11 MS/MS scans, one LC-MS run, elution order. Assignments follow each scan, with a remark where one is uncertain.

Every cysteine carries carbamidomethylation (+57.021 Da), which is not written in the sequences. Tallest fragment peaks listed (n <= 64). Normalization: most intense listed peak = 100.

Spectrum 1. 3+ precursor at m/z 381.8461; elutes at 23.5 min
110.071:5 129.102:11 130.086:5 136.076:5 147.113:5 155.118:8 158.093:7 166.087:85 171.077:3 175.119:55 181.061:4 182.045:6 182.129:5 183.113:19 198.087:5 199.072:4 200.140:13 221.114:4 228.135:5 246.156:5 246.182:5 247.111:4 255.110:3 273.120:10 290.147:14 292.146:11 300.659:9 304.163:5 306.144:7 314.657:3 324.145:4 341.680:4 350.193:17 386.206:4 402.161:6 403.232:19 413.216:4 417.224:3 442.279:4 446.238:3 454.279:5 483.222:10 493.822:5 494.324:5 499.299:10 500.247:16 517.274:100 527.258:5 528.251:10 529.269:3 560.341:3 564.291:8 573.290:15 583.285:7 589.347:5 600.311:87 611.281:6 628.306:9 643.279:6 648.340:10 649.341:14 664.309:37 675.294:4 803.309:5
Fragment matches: 175.119 [y1 +R], 304.163 [y2 +E], 221.114 [y3(2+) +H], 528.251 [y4 +S], 643.279 [y5 +D], 803.309 [y6 +C], 402.161 [y6(2+)], 228.135 [b2 +QV], 158.093 [y1-17], 200.140 [a2], 110.071 [immonium H]
Top hit: QVLCDSHER
ID confidence: 0.99
Close rivals: nothing close
Precursor mass error: +2.3 ppm
Bonds covered: 7 of 8
Neutral mass: 1142.516 Da

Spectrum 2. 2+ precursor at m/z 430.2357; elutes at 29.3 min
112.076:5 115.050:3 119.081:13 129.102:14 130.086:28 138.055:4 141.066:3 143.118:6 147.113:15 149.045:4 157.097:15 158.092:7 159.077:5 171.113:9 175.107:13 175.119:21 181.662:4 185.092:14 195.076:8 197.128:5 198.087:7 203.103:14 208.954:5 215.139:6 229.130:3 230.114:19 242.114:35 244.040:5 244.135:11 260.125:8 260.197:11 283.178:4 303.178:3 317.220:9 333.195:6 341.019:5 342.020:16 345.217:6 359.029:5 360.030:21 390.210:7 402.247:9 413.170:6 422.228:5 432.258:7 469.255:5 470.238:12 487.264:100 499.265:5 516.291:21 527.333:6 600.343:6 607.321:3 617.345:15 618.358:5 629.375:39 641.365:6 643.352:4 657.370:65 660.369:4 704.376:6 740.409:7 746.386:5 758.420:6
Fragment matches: 175.119 [y1 +R], 303.178 [y2 +Q], 390.210 [y3 +S], 487.264 [y4 +P], 244.135 [y4(2+)], 600.343 [y5 +L], 657.370 [y6 +G], 758.420 [y7 +T], 203.103 [b2 +TT], 260.125 [b3 +G], 158.092 [y1-17], 469.255 [y4-18], 470.238 [y4-17], 740.409 [y7-18], 185.092 [b2-18], 242.114 [b3-18], 175.107 [a2], 141.066 [internal TG-18], 143.118 [internal GL-28], 159.077 [internal TG], 171.113 [internal GL]
Top hit: TTGLPSQR
ID confidence: 0.99
Close rivals: nothing close
Precursor mass error: +1.1 ppm
Bonds covered: 7 of 7
Neutral mass: 858.457 Da

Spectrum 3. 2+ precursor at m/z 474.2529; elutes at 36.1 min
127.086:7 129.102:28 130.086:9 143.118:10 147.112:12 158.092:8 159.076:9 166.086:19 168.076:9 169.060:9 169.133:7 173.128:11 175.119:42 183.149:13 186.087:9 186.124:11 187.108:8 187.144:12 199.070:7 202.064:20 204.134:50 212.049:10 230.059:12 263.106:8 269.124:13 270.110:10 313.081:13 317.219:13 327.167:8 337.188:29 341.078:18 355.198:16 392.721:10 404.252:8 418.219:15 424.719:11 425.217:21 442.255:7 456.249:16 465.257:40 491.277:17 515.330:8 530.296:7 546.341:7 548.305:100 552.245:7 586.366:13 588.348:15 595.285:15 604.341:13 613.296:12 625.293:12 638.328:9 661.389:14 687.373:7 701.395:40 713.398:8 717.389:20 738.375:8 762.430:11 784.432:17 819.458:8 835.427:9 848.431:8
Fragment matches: 175.119 [y1 +R], 515.330 [y4 +QIV], 586.366 [y5 +A], 701.395 [y6 +D], 848.431 [y7 +M(ox)], 424.719 [y7(2+)], 158.092 [y1-17], 784.432 [y7-64], 392.721 [y7-64(2+)], 442.255 [precursor-64(2+)]
Top hit: VM(ox)DAQIVR
ID confidence: 0.90
Close rivals: nothing close
Precursor mass error: +0.7 ppm
Bonds covered: 5 of 7
Neutral mass: 946.491 Da
Apparently also in the isolation window: QGTIGSSIGK/2 at m/z 474.26, with 147.112 [y1], 186.087 [b2], 204.134 [y2], 317.219 [y3], 404.252 [y4], 548.305 [y6], 661.389 [y7], 819.458 [y9]

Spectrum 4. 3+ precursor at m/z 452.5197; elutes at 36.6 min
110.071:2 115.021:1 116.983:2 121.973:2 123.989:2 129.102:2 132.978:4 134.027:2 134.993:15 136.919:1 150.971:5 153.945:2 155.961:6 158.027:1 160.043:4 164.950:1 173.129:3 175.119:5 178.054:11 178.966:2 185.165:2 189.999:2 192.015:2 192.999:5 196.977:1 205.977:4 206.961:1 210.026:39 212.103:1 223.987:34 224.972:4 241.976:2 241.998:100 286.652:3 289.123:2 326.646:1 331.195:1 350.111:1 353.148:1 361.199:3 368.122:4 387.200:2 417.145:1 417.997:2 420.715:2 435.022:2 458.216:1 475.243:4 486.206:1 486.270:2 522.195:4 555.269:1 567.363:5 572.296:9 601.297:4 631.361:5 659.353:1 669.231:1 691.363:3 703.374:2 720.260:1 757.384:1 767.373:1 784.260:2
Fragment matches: 175.119 [y1 +R], 361.199 [y2 +W], 475.243 [y3 +N], 572.296 [y4 +P], 286.652 [y4(2+)], 368.122 [b3 +DDH], 522.195 [b5 +PG], 669.231 [b6 +M(ox)], 784.260 [b7 +D], 458.216 [y3-17], 555.269 [y4-17], 486.206 [y8-17(2+)], 350.111 [b3-18], 720.260 [b7-64], 110.071 [immonium H]
Top hit: DDHPGM(ox)DPNWR
ID confidence: 0.90
Close rivals: nothing close
Precursor mass error: +0.9 ppm
Bonds covered: 7 of 10
Neutral mass: 1354.537 Da

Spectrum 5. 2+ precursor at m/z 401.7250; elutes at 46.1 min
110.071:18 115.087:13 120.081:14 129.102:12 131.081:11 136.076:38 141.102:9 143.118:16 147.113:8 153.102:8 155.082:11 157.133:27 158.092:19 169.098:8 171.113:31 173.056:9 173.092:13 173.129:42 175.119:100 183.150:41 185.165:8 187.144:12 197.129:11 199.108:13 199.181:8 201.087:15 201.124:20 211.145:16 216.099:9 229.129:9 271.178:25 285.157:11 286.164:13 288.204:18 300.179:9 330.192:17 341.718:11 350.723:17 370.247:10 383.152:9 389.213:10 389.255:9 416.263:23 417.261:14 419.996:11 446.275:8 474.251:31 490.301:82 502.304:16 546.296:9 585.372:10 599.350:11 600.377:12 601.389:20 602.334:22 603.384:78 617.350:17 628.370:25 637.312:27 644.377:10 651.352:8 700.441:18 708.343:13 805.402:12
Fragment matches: 175.119 [y1 +R], 416.263 [y4 +GLA], 602.334 [y6 +AD], 201.124 [b2 +SL], 158.092 [y1-17], 229.129 [y2-17], 173.129 [a2]
Top hit: SLADGLAR
ID confidence: 0.85
Close rivals: nothing close
Precursor mass error: +1.2 ppm
Bonds covered: 3 of 7
Neutral mass: 801.435 Da

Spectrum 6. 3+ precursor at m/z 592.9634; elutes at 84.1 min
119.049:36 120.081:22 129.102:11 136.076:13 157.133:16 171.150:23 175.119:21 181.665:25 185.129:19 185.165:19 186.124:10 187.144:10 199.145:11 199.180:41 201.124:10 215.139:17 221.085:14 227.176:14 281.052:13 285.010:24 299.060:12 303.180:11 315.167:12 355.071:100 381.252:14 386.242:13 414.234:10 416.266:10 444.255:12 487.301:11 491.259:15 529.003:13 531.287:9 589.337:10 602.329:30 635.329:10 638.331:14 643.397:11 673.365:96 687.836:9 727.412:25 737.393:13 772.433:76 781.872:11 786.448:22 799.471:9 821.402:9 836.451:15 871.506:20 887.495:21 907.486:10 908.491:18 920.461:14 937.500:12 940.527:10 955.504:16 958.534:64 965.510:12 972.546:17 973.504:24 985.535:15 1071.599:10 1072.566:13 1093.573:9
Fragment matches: 175.119 [y1 +R], 491.259 [y5], 638.331 [y6 +F], 737.393 [y7 +V], 836.451 [y8 +V], 965.510 [y9 +E], 1093.573 [y10 +Q], 687.836 [y13(2+) +SGH], 781.872 [y15(2+) +GM], 215.139 [b2 +IT], 635.329 [y12-18(2+)], 187.144 [a2], 120.081 [immonium F]
Top hit: ITGMSGHQEVVFSATGR
ID confidence: 0.90
Close rivals: nothing close
Precursor mass error: +3.3 ppm
Bonds covered: 9 of 16
Neutral mass: 1775.868 Da
Apparently also in the isolation window: LSNVVAALENR/2 at m/z 593.33, with 201.124 [b2], 315.167 [b3], 414.234 [b4], 531.287 [y4], 602.329 [y5], 673.365 [y6], 772.433 [y7]

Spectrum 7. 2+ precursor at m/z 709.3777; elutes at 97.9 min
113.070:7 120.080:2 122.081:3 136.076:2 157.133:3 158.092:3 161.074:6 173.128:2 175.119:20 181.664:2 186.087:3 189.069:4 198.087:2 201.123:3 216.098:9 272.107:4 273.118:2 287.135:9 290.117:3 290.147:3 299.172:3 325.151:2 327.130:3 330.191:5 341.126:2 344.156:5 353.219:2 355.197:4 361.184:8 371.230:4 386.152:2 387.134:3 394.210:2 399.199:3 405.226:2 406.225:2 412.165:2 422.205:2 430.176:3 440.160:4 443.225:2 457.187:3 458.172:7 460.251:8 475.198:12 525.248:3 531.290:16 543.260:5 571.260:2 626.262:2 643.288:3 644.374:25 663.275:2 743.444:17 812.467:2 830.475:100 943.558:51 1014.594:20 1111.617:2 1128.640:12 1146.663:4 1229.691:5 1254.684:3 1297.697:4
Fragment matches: 175.119 [y1 +R], 290.147 [y2 +D], 361.184 [y3 +A], 460.251 [y4 +V], 531.290 [y5 +A], 644.374 [y6 +L], 743.444 [y7 +V], 830.475 [y8 +S], 943.558 [y9 +I], 1014.594 [y10 +A], 1128.640 [y11 +N], 1229.691 [y12 +T], 189.069 [b2 +GM], 290.117 [b3 +T], 475.198 [b5 +NA], 158.092 [y1-17], 273.118 [y2-17], 344.156 [y3-17], 443.225 [y4-17], 812.467 [y8-18], 1111.617 [y11-17], 272.107 [b3-18], 386.152 [b4-18], 387.134 [b4-17], 457.187 [b5-18], 458.172 [b5-17], 571.260 [b6-17], 161.074 [a2], 173.128 [internal IS-28], 186.087 [internal NA], 198.087 [internal TN-18], 201.123 [internal IS], 216.098 [internal TN], 287.135 [internal TNA], 299.172 [internal NAI], 371.230 [internal AISV]
Top hit: GMTNAISVLAVADR
ID confidence: 0.99
Close rivals: nothing close
Precursor mass error: +1.0 ppm
Bonds covered: 12 of 13
Neutral mass: 1416.741 Da

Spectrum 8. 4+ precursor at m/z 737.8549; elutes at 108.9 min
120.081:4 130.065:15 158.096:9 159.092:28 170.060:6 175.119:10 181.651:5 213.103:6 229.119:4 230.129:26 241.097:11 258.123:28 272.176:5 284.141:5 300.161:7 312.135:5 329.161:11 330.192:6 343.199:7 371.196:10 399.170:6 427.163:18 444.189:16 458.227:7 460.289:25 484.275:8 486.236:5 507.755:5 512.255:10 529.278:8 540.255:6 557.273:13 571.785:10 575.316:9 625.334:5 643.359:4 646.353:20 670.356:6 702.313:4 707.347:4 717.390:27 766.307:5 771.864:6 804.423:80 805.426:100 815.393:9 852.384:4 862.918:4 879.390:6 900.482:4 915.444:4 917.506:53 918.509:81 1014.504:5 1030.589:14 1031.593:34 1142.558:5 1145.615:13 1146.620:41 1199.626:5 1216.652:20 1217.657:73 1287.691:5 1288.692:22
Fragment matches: 175.119 [y1 +R], 766.307 [y6], 879.390 [y7 +L], 915.444 [b8], 458.227 [b8(2+)], 1014.504 [b9 +V], 507.755 [b9(2+)], 1142.558 [b10 +Q], 571.785 [b10(2+)], 707.347 [b13(2+) +VGD], 771.864 [b14(2+) +E], 702.313 [y6-64], 815.393 [y7-64], 862.918 [b16-18(2+)]
Top hit: HIDHPSEVVQVGDEVTVEVLDVDM(ox)DR
ID confidence: 0.90
Close rivals: nothing close
Precursor mass error: +1.2 ppm
Bonds covered: 8 of 25
Neutral mass: 2947.390 Da
Apparently also in the isolation window: WAADLLSAADALTR/2 at m/z 737.39, with 258.123 [b2], 329.161 [b3], 444.189 [b4], 460.289 [y4], 557.273 [b5], 575.316 [y5], 646.353 [y6], 670.356 [b6], 717.390 [y7], 804.423 [y8], 917.506 [y9], 1030.589 [y10], 1145.615 [y11], 1216.652 [y12], 1287.691 [y13]

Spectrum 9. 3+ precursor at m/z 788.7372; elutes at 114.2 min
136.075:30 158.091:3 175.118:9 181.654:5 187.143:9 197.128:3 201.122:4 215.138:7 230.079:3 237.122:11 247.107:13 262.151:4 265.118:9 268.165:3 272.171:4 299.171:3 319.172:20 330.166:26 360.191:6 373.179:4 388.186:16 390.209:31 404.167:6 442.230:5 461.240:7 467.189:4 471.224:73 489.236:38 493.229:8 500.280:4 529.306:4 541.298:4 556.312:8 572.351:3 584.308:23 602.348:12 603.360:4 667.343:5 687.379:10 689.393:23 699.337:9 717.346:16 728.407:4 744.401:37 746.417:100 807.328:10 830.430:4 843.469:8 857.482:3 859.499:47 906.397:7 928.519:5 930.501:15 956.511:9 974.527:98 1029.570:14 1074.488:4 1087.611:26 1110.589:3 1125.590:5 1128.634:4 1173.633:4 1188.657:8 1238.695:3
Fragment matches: 1173.633 [y11], 467.189 [b4], 807.328 [b7 +PNE], 404.167 [b7(2+)], 906.397 [b8 +V], 1074.488 [b10-18]
Top hit: HDVDPNEVVSVGDEVEALVLTK
ID confidence: 0.60
Close rivals: nothing close
Neutral mass: 2363.190 Da

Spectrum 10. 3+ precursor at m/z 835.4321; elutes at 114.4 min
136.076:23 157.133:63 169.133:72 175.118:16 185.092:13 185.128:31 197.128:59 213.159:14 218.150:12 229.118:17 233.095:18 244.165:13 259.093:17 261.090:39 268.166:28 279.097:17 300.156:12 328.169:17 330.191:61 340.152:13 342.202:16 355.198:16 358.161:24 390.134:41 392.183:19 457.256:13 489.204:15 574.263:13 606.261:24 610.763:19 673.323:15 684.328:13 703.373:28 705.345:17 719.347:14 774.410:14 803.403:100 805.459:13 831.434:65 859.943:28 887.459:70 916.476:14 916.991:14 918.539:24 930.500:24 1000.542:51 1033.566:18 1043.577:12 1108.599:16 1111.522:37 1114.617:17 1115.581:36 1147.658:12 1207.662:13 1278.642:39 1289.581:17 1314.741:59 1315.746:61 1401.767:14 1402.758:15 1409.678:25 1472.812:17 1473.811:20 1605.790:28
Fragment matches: 218.150 [y2 +AK], 703.373 [y6], 887.459 [y8 +PS], 1000.542 [y9 +I], 1115.581 [y10 +D], 1278.642 [y11 +Y], 1409.678 [y12 +M], 705.345 [y12(2+)], 1605.790 [y14 +PV], 803.403 [y14(2+)], 859.943 [y15(2+) +L], 916.476 [y16(2+) +L], 185.128 [b2 +AI], 574.263 [b5 +MEE], 673.323 [b6 +V], 157.133 [a2], 328.169 [internal PVM], 340.152 [internal EEV-18], 342.202 [internal EVL], 358.161 [internal EEV], 390.134 [internal MEE], 392.183 [internal YDI], 489.204 [internal MEEV], 606.261 [internal PVMYD], 719.347 [internal PVMYDI], 136.076 [immonium Y]
Top hit: AIMEEVLLPVMYDIPSRDDVAK
ID confidence: 0.99
Close rivals: nothing close
Precursor mass error: +1.7 ppm
Bonds covered: 12 of 21
Neutral mass: 2503.274 Da

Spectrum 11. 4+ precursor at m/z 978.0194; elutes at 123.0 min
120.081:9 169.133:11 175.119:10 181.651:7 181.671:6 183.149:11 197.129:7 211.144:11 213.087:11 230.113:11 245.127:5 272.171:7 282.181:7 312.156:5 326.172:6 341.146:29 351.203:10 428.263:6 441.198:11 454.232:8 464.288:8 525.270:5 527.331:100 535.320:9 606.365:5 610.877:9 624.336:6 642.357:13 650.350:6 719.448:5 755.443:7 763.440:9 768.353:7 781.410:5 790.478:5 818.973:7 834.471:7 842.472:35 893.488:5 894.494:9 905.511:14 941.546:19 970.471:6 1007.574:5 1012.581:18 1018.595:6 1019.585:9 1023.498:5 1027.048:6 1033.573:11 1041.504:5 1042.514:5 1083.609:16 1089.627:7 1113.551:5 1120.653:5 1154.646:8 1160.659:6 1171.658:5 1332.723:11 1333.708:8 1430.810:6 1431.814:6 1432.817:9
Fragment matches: 175.119 [y1 +R], 527.331 [y5], 642.357 [y6 +D], 755.443 [y7 +L], 842.472 [y8 +S], 941.546 [y9 +V], 1012.581 [y10 +A], 1083.609 [y11 +A], 1154.646 [y12 +A], 1027.048 [y20(2+)], 454.232 [b5], 650.350 [b7 +PV], 763.440 [b8 +L], 834.471 [b9 +A], 905.511 [b10 +A], 1018.595 [b11 +L], 1089.627 [b12 +A], 1160.659 [b13 +A], 1332.723 [b15 +GD], 624.336 [y6-18], 169.133 [internal PV-28], 183.149 [internal PL-28], 197.129 [internal PV], 211.144 [internal PL], 213.087 [internal DP], 282.181 [internal LAP], 326.172 [internal LDP], 341.146 [internal PDQ], 351.203 [internal PGPV], 464.288 [internal PGPVL], 525.270 [internal PDQLA]
Top hit: LGEPGPVLAALAAGDPDQLAPLLGNEM(ox)QAAAVSLDPALAR
ID confidence: 0.90
Close rivals: nothing close
Precursor mass error: +3.4 ppm
Bonds covered: 19 of 39
Neutral mass: 3908.048 Da

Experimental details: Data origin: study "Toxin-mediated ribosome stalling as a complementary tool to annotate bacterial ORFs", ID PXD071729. Taxon: Mycobacterium tuberculosis H37Rv. Enzyme used for proteolysis: trypsin. Mass spectrometer: Orbitrap Eclipse.